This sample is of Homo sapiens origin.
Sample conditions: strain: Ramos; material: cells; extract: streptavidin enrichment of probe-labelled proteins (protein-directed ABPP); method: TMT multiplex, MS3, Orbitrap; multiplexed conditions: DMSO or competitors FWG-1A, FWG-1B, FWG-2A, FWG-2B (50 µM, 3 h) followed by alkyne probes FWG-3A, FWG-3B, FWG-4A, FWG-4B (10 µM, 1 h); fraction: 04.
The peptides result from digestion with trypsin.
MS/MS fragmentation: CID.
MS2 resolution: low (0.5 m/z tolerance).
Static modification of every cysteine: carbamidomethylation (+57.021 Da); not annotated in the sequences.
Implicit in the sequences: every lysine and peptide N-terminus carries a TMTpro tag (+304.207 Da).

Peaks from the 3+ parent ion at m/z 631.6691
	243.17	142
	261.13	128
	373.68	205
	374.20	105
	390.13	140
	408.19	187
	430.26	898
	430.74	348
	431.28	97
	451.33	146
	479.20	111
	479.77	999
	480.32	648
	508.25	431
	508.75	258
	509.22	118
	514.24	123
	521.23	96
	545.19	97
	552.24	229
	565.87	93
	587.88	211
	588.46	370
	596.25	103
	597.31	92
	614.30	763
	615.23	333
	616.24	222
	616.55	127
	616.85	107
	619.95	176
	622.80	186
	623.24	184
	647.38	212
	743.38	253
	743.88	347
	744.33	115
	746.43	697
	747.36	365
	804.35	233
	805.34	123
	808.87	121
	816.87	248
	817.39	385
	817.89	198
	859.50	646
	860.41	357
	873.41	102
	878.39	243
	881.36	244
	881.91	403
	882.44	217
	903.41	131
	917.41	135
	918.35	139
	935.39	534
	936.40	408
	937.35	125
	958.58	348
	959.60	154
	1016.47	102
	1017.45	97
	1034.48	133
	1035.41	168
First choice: VNEVIVGNDQLM[+15.9949]EI
Match probability: 99%
Monoisotopic mass: 1891.9886 Da | Share of listed intensity explained: 42% | Bonds covered: 10 of 13 | Protein match: Translation initiation factor eIF2B subunit gamma (EIF2B3, Q9NR50) | Location: 439-452 | Observed mass: 1891.985 Da | Order not fixed by the main ion series: V1-E3, N8-D9
Explained peaks:
- y2, 261.13
- y3, 408.19
- y4, 521.23
- y7, 878.39
- y8, 935.39
- y9, 1034.48
- b3, 647.38
- b4, 746.43
- b5, 859.50
- b6, 958.58
- b7++, 508.25
- b9++, 622.80
- b11++, 743.88
- b12++, 817.39
- b13++, 881.91
- y2-H2O, 243.17
- y3-H2O, 390.13
- y8-H2O, 917.41
- y8-NH3, 918.35
- y9-H2O, 1016.47
- b4 isotope, 747.36
- b5 isotope, 860.41
- y8 isotope, 936.40
- b6 isotope, 959.60